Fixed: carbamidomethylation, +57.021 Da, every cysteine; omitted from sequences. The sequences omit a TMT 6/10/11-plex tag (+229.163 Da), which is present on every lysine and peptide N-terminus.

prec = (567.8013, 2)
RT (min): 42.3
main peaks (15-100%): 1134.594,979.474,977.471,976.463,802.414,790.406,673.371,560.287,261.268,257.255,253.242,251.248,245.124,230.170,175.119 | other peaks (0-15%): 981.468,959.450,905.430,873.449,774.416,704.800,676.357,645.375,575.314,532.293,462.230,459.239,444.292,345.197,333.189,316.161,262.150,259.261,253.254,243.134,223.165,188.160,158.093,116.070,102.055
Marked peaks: [(175.119, "y1"), (262.150, "y2"), (333.189, "y3"), (462.230, "y4"), (575.314, "y5"), (676.357, "y6"), (790.406, "y7"), (345.197, "b1"), (459.239, "b2"), (560.287, "b3"), (673.371, "b4"), (802.414, "b5"), (873.449, "b6"), (158.093, "y1-NH3"), (245.124, "y2-NH3"), (316.161, "y3-NH3"), (532.293, "a3"), (645.375, "a4"), (774.416, "a5"), (1134.594, "precursor"), (102.055, "imm E"), (230.170, "tag ion")]
Candidate sequences:
1) DNTLEASR	99%
Modifications: only the fixed ones
Precursor mass error: +0.1 ppm
Bond coverage: 7 of 7
From protein: Serine/threonine-protein phosphatase 2A regulatory subunit B (MGAL_10B088162, A0A8B6E4W6)
Residues: 77-84
Precursor neutral mass: 1133.588 Da
Order not fixed by the main ion series: none

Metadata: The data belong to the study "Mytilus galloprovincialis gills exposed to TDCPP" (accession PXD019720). In terms of species, the sample is from Mytilus galloprovincialis. Conditions of this sample: run type: fraction series; material: gills; mixed conditions: control, solvent control (acetone) and TDCPP 10 µg/L at 7 and 28 days; extract: high pH reversed-phase peptide fraction; fraction: fraction 1. The protein sample was treated with trypsin for digestion. Spectra were acquired on LTQ Orbitrap Elite.